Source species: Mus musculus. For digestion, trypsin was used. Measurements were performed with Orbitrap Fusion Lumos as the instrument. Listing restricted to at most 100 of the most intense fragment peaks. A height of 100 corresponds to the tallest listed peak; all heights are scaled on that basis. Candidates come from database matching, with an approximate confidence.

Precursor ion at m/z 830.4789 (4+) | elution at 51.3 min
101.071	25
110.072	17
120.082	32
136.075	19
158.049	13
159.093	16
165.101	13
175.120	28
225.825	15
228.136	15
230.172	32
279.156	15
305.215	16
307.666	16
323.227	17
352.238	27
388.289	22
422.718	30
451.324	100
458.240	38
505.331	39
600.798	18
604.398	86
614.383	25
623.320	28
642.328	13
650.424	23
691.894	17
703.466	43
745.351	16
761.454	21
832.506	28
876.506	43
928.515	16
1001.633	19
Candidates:
1) [TMTpro]-SIVVQIGIADYFK[TMTpro]EPSSPEAQK[TMTpro] | high
Matched intensity: 53%; Backbone bonds with an ion: 8 of 21; Protein's organism: Mus musculus; Neutral mass: 3317.886 Da
Fragment matches: y1 451.324, y3 650.424, y5 876.506, y11 2+ 928.515, b2 505.331, b3 604.398, b4 703.466, b7 1001.633, y4-H2O 761.454, VQ internal 228.136, immonium Q 101.071, immonium F 120.082, immonium Y 136.075, intact tag 305.215